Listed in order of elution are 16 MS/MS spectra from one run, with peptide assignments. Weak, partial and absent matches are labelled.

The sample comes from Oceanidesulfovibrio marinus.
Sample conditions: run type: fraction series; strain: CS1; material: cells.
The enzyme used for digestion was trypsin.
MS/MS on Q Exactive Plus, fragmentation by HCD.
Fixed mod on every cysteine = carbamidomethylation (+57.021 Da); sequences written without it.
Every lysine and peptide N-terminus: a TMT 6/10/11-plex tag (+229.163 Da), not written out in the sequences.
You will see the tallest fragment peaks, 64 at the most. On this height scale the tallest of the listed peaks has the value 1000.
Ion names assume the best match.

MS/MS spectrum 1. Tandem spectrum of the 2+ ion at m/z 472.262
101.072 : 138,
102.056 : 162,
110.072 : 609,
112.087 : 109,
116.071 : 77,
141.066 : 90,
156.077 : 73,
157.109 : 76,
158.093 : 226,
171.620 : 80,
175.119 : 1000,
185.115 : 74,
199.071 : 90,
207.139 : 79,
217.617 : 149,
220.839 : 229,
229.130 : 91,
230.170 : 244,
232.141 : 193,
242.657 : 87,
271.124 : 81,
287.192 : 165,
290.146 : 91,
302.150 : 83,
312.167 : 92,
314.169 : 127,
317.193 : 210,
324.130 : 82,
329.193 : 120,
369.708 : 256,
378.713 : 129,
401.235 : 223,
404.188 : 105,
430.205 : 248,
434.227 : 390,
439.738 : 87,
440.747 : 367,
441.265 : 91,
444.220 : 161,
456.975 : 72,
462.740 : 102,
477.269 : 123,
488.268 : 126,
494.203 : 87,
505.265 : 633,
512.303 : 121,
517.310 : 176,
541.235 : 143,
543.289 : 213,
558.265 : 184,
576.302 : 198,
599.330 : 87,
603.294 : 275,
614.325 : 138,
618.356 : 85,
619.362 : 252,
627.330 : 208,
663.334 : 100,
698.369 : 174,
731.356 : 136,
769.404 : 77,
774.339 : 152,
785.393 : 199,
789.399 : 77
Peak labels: 175.12: y1 +R | 317.19: y3 +AA | 543.29: y5 +PE | 287.19: b1 +G | 401.24: b2 +N | 627.33: b4 +PE | 698.37: b5 +A | 769.40: b6 +A | 157.11: y1-H2O | 158.09: y1-NH3 | 229.13: y2-NH3 | 102.06: immonium E | 112.09: immonium R-NH3 | 230.17: tag ion
Candidate: GNPEAAR
Confidence: toss-up
Precursor neutral mass: 942.509 Da

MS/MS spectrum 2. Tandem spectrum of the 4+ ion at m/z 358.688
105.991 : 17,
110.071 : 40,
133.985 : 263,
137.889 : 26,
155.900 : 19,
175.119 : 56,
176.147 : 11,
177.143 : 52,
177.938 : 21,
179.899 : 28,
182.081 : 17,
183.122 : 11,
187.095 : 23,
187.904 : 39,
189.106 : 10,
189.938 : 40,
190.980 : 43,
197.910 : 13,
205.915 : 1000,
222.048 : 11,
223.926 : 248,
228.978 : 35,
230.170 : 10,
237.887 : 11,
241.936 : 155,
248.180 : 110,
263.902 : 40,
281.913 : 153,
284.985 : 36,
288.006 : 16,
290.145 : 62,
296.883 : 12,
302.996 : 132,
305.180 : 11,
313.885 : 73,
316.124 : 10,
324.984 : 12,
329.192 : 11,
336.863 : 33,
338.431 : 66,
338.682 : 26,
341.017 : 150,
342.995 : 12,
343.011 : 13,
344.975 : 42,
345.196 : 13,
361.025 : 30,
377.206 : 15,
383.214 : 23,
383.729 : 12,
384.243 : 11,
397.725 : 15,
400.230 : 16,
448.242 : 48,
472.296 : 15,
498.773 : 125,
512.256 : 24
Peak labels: no ion series assigned
Candidate: no reliable match
Precursor neutral mass: 1430.723 Da

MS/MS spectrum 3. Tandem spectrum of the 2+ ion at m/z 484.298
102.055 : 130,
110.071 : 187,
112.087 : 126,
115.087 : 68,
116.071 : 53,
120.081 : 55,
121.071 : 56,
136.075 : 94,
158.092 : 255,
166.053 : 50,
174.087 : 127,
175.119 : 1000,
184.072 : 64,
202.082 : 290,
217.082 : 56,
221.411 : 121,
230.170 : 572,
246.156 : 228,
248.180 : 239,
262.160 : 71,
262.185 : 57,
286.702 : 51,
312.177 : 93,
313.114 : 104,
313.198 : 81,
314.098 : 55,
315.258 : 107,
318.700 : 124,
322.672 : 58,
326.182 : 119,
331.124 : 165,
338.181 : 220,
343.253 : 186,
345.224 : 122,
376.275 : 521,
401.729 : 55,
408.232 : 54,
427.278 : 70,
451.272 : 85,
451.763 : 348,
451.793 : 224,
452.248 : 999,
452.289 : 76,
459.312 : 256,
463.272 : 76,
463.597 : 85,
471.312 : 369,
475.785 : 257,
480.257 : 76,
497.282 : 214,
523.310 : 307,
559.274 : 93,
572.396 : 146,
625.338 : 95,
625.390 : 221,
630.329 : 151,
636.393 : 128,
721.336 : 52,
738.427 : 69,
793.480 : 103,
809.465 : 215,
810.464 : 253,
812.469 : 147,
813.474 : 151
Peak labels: 175.12: y1 +R | 246.16: y2 +A | 497.28: y5 +PGP | 625.34: y6 +Q | 343.25: b1 +I | 471.31: b2 +Q | 625.39: b4 +PG | 793.48: b6 +PA | 158.09: y1-NH3 | 326.18: y3-NH3 | 480.26: y5-NH3 | 315.26: a1 | 475.79: p-NH3++ | 112.09: immonium R-NH3 | 230.17: tag ion
Candidate: IQPGPAR
Confidence: toss-up
Precursor neutral mass: 966.581 Da

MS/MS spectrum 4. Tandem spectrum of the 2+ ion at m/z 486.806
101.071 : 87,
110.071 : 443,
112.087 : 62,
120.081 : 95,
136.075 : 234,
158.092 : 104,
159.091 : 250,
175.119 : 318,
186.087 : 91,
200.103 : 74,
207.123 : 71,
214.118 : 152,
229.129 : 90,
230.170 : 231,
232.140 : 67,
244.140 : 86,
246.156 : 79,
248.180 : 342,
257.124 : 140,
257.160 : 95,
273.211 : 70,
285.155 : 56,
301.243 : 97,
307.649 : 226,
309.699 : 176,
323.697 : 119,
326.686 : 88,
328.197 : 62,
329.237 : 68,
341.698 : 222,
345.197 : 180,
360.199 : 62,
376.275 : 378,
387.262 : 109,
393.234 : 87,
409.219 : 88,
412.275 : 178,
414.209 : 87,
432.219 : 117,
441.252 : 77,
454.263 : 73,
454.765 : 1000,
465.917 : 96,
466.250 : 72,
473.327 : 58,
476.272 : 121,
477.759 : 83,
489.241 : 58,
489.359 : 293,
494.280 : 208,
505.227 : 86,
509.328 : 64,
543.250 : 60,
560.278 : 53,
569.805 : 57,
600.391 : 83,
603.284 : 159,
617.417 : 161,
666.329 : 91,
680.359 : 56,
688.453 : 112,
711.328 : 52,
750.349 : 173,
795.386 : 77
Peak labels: no ion series assigned
Candidate: no peptide assigned
Precursor neutral mass: 971.597 Da

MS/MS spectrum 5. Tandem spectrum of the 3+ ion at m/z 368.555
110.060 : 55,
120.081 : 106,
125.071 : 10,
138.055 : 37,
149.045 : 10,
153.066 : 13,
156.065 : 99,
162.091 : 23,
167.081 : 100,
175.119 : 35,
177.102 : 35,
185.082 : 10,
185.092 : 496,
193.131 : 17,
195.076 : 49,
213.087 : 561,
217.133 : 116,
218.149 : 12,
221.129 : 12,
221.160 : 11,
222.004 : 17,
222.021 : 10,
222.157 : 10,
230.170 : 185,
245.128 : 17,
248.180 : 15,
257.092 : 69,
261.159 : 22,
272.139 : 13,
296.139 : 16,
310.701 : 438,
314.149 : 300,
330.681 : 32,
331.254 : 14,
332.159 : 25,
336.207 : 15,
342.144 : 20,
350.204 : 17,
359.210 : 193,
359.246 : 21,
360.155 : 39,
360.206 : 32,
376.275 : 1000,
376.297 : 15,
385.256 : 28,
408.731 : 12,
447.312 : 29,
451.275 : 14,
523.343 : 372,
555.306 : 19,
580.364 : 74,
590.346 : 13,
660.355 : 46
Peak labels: no ion series assigned
Candidate: not identified
Precursor neutral mass: 1102.643 Da

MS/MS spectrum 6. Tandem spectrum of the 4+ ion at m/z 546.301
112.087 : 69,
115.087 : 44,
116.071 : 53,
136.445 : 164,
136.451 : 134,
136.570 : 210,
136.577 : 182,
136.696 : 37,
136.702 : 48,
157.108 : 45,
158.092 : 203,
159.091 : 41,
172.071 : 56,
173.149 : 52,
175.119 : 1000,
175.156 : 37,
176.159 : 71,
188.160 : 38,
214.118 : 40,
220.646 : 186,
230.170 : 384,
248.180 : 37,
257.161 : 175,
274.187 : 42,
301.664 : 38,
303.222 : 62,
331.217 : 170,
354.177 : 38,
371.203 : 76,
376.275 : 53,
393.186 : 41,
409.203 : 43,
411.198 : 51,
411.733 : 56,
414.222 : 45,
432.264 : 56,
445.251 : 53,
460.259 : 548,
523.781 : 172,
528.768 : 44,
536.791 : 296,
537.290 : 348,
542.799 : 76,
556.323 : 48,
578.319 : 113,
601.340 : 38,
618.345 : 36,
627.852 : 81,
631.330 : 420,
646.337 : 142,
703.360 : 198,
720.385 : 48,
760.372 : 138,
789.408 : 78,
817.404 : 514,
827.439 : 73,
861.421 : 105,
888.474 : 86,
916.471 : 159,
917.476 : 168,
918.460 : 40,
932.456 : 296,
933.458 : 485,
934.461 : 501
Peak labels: 175.12: y1 +R | 601.34: y5 | 827.44: y7 +PE | 414.22: y7++ | 631.33: y11++ | 411.73: b5++ | 542.80: b7++ +VY | 578.32: b8++ +A | 627.85: b9++ +V | 157.11: y1-H2O | 158.09: y1-NH3 | 112.09: immonium R-NH3 | 230.17: tag ion
Candidate: RPAHMVYAVTPEQQVAR
Confidence: likely
Precursor neutral mass: 2181.175 Da

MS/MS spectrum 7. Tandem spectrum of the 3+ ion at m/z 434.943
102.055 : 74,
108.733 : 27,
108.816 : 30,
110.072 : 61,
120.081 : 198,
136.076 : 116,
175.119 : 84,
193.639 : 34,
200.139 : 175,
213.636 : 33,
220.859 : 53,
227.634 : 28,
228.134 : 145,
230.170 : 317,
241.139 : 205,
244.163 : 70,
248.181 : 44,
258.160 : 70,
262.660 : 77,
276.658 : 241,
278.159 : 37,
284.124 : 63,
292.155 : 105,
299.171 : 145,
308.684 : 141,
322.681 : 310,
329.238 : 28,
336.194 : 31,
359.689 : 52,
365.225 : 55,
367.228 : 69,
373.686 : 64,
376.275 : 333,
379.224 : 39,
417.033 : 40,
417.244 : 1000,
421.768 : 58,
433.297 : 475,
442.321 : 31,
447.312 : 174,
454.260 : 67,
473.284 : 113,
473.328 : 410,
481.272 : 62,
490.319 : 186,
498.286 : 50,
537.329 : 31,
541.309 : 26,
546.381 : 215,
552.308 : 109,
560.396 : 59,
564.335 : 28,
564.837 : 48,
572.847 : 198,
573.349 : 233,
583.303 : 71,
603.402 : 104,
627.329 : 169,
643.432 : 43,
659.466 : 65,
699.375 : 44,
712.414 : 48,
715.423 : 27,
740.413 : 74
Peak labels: 376.28: y1 +K | 433.30: y2 +G | 546.38: y3 +L | 659.47: y4 +I | 193.64: b1++ +R | 258.16: b2++ +E | 322.68: b3++ +E | 379.22: b4++ +I | 498.29: b2-NH3 | 627.33: b3-NH3 | 740.41: b4-NH3 | 102.06: immonium E | 230.17: tag ion
Candidate: REEILGK
Confidence: very likely
PTMs: only the fixed ones | Bonds covered: 6 of 6 | Protein's organism: Oceanidesulfovibrio marinus | Precursor neutral mass: 1301.807 Da | Residues whose order the peaks leave open: none

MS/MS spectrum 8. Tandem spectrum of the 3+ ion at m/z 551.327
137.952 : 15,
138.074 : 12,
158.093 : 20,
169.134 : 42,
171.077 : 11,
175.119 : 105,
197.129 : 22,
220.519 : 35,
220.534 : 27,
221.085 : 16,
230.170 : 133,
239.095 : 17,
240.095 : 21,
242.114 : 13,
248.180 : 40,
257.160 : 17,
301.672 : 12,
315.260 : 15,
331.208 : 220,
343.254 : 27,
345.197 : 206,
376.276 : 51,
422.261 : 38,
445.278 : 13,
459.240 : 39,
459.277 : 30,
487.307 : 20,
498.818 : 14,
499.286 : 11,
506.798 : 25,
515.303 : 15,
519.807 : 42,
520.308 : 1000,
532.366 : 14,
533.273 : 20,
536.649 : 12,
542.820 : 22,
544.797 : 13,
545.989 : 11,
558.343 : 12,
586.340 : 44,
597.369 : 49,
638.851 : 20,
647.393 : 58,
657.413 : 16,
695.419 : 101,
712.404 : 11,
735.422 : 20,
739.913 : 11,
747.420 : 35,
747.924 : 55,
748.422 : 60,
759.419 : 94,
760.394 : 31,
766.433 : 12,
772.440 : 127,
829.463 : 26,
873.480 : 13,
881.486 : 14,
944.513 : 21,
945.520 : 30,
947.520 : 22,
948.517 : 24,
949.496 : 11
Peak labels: no ion series assigned
Candidate: unknown
Precursor neutral mass: 1650.959 Da

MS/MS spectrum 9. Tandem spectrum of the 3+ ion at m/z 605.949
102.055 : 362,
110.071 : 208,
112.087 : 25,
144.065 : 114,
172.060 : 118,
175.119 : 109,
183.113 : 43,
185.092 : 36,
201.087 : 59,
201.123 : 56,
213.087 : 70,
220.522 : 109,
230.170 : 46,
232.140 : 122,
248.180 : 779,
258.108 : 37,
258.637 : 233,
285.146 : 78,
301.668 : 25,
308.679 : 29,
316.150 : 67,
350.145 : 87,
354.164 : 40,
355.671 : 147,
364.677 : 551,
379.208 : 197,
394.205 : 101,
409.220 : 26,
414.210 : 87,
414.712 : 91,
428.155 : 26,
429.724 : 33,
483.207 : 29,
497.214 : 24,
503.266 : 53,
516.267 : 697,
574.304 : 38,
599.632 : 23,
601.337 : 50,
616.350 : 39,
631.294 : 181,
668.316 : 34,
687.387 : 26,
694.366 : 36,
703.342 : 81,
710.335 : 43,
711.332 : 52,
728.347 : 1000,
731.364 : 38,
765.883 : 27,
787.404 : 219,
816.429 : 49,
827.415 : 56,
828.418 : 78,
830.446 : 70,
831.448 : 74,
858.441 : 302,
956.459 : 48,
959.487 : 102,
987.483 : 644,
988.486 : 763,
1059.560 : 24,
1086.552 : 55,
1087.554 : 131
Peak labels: no ion series assigned
Candidate: not identified
Precursor neutral mass: 1814.825 Da

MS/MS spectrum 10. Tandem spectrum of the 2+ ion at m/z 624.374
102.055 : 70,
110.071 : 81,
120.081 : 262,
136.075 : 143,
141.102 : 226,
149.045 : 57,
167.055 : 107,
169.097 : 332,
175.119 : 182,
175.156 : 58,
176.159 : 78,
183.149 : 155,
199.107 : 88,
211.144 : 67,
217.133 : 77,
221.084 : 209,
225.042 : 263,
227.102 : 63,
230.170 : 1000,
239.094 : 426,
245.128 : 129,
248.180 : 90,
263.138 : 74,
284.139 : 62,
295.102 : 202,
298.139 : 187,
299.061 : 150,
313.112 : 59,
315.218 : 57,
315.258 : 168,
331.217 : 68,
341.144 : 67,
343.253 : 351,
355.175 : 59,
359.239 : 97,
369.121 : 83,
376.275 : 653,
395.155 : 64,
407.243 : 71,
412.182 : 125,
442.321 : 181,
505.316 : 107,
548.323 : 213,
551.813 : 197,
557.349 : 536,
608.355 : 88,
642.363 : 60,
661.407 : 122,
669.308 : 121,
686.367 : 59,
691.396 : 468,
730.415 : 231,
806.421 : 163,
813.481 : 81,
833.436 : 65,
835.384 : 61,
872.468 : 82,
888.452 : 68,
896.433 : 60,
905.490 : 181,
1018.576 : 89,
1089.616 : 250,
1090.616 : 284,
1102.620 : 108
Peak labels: no ion series assigned
Candidate: no peptide assigned
Precursor neutral mass: 1246.733 Da

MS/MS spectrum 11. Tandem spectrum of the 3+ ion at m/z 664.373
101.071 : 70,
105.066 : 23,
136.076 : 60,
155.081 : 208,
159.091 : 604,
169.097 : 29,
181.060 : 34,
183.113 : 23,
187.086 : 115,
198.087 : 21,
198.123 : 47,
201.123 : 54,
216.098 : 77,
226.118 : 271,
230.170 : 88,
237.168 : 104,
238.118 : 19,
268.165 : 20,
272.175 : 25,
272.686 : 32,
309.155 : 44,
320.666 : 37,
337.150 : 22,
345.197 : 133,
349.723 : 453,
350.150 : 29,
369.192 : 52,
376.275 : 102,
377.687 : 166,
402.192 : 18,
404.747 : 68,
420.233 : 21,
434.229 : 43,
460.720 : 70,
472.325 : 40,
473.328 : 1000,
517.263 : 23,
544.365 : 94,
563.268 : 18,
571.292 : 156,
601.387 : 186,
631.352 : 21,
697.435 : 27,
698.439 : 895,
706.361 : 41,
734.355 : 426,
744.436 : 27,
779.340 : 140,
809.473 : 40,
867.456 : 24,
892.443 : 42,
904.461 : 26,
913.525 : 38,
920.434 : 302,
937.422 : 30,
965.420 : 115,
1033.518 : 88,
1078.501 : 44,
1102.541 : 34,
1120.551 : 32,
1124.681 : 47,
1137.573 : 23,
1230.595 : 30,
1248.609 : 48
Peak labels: no ion series assigned
Candidate: no peptide assigned
Precursor neutral mass: 1990.097 Da

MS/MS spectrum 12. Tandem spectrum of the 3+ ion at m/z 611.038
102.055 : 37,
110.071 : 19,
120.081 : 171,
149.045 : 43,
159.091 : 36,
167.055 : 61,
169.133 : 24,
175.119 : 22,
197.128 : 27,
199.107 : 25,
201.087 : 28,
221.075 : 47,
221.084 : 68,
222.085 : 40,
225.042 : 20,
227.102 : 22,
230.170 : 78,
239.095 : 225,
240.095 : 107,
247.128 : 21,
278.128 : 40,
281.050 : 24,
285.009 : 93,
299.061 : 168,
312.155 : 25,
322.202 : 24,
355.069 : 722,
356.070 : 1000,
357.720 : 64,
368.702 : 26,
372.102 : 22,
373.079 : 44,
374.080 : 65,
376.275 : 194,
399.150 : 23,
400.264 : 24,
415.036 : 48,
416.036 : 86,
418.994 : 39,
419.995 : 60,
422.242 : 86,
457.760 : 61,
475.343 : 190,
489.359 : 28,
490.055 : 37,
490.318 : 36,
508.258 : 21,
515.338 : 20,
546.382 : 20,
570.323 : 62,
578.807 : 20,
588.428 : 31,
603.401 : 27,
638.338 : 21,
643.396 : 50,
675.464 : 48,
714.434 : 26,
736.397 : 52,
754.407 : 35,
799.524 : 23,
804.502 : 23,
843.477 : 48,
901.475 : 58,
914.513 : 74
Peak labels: no ion series assigned
Candidate: no peptide assigned
Precursor neutral mass: 1830.092 Da

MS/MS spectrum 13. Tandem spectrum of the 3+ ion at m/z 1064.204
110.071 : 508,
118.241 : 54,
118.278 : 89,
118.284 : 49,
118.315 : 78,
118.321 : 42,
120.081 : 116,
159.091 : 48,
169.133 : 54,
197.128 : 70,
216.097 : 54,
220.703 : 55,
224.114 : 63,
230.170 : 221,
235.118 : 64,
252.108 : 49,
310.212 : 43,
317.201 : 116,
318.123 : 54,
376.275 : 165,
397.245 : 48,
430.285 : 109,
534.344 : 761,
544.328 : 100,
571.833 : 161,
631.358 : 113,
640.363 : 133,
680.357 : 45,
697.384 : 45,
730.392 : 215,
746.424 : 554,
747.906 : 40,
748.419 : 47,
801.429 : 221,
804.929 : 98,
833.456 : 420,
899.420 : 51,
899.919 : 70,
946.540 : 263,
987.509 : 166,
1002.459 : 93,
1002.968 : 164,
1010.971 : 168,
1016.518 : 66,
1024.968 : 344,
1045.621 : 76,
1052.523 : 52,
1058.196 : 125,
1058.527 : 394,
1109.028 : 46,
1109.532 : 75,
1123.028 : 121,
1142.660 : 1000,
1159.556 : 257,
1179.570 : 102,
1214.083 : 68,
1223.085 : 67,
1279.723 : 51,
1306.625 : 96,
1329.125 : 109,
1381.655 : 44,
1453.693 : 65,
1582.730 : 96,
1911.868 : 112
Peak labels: no ion series assigned
Candidate: no peptide assigned
Precursor neutral mass: 3189.590 Da

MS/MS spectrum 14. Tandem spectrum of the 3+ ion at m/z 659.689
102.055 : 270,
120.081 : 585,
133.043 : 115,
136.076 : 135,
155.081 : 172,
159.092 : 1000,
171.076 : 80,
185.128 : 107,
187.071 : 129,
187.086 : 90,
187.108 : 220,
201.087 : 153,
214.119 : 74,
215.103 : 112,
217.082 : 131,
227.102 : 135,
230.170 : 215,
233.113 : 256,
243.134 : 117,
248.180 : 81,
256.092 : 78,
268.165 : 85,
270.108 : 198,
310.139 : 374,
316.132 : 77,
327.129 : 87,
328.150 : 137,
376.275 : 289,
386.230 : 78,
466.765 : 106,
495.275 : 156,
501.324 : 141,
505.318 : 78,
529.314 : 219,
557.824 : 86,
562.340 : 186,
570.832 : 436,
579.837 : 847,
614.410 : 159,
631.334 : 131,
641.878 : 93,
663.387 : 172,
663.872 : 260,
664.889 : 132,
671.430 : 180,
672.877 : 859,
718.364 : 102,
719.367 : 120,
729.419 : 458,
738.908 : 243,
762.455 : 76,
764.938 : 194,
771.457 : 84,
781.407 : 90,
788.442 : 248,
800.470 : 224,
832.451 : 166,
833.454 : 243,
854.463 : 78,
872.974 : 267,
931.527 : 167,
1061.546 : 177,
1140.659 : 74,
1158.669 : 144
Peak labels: 233.11: y2 +VD | 529.31: b8++ | 1158.67: b9 +T | 579.84: b9++ | 672.88: b10++ +W | 729.42: b11++ +L | 764.94: b12++ +A | 872.97: b14++ +TD | 215.10: y2-H2O | 1140.66: b9-H2O | 570.83: b9-H2O++ | 663.87: b10-H2O++ | 159.09: immonium W | 230.17: tag ion
Candidate: RLDGVSSLTWLATDVD
Confidence: very likely
PTMs: only the fixed ones | Bonds covered: 6 of 15 | Precursor neutral mass: 1976.045 Da | Residues whose order the peaks leave open: R1-L8, T13-D14, V15-D16

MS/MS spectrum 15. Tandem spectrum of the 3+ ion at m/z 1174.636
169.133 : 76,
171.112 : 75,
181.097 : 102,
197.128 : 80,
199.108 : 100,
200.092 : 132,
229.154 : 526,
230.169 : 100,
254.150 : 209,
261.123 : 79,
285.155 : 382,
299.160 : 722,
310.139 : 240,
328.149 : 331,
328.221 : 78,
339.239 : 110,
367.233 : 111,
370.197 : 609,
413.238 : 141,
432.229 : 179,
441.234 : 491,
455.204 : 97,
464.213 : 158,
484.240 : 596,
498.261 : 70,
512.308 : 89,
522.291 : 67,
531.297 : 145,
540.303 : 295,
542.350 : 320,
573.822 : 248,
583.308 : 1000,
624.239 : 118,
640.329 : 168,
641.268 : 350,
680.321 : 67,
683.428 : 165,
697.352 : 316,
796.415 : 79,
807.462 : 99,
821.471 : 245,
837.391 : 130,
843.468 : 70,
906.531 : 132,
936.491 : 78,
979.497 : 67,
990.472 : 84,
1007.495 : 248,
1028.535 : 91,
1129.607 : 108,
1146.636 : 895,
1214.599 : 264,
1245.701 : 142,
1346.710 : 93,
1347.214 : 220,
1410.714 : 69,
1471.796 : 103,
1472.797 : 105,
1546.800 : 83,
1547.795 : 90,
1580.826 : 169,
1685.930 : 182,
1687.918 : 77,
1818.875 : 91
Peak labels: no ion series assigned
Candidate: no confident match
Precursor neutral mass: 3520.886 Da

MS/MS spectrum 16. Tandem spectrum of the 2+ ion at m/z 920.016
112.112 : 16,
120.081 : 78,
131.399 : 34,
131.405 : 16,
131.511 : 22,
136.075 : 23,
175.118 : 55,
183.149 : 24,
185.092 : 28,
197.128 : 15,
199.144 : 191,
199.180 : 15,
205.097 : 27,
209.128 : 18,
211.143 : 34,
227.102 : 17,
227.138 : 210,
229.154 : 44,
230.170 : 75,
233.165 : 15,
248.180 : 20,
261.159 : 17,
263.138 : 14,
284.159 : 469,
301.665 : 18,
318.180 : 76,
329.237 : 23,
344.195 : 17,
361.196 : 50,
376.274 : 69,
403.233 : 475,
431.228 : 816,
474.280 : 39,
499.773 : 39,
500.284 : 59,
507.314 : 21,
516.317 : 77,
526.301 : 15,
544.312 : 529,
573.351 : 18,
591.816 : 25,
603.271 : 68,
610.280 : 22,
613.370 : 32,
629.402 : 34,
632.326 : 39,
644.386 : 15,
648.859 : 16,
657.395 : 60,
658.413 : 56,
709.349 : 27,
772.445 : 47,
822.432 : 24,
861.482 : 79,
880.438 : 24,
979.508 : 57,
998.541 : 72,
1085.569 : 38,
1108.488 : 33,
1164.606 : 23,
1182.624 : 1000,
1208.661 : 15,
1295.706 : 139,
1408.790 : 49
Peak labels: no ion series assigned
Candidate: unassigned
Precursor neutral mass: 1838.017 Da